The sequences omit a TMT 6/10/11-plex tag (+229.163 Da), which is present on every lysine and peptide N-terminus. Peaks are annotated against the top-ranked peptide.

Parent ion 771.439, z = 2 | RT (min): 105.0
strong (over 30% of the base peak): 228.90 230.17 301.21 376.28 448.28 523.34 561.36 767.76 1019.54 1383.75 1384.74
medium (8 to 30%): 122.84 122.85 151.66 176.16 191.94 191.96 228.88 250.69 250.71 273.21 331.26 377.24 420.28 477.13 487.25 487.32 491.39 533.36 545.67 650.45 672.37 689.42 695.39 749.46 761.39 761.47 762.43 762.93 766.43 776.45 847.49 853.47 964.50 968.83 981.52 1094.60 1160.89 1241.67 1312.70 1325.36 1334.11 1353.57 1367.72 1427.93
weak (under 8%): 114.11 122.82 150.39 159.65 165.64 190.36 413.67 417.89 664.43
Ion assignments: 230.17 tag ion, 273.21 a1, 301.21 b1, 376.28 y1, 420.28 a2, 448.28 b2, 523.34 y2, 533.36 a3, 561.36 b3, 689.42 b4, 695.39 y4, 762.43 precursor-H2O²⁺, 762.93 precursor-NH3²⁺, 766.43 y5, 776.45 b5, 847.49 b6, 853.47 y6, 964.50 y7-NH3, 981.52 y7, 1019.54 b8, 1094.60 y8, 1241.67 y9
Candidate: AFIQSAGDFK (0.99)
Explained intensity: 49%; Cleavages seen: 8 of 9; Order not shown by the fragments: G7-D8

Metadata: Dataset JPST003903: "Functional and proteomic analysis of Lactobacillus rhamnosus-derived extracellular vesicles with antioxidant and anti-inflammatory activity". The sample was sourced from Lacticaseibacillus rhamnosus. Sample conditions: strain: BS-Pro-8 (KCTC 15876BP); material: bacterial vesicles (extracellular vesicles and cell-derived vesicles, pooled); method: TMT 6-plex, nano-LC C18, Orbitrap Exploris 480; tmt channels: extracellular vesicles and cell-derived vesicles. Protein cleavage by trypsin. Fragmented using HCD.